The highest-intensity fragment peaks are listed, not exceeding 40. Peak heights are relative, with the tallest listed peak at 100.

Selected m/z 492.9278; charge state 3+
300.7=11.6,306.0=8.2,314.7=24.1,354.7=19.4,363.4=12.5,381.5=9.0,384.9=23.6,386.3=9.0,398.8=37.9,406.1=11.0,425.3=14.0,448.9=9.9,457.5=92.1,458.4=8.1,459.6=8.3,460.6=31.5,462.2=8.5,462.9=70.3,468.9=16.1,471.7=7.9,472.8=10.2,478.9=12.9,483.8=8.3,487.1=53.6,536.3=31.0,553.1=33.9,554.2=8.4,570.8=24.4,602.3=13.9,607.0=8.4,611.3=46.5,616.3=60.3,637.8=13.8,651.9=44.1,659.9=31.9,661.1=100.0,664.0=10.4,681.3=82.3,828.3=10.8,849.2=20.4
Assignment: [+229.1629]-RQNPAQFC[+57.0215]AR (confidence 99%)
PTMs: a TMT 6/10/11-plex tag on the N-terminus and carbamidomethylation on C8
Chemical formula: C59[13C]4H102N21[15N]O17S
Precursor mass error: -0.2 ppm
Bonds covered: 8 of 9
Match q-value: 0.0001
Neutral mass: 1475.762 Da
Order taken from the database: Q2-N3
Labelled peaks:
ion	m/z
b(3)++	314.7
b(4)++	363.4
b(1)	386.3
b(5)++	398.8
y(3)	406.1
y(7)++	425.3
b(6)++	462.9
prec-H2O+++	487.1
b(7)++	536.3
y(4)	553.1
y(4) iso1	554.2
b(8)++	616.3
b(9)++	651.9
y(5)	681.3
y(7)	849.2

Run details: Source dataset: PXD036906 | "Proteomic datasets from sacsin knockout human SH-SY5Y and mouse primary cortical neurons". The specimen is from Mus musculus. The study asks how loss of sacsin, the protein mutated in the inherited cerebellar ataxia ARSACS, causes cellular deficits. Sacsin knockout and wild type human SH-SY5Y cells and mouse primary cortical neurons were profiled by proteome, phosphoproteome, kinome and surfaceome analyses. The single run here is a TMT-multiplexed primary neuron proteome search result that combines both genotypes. The digest was prepared with trypsin. The experiment used CID for fragmentation. Fragment tolerance: 0.5 m/z.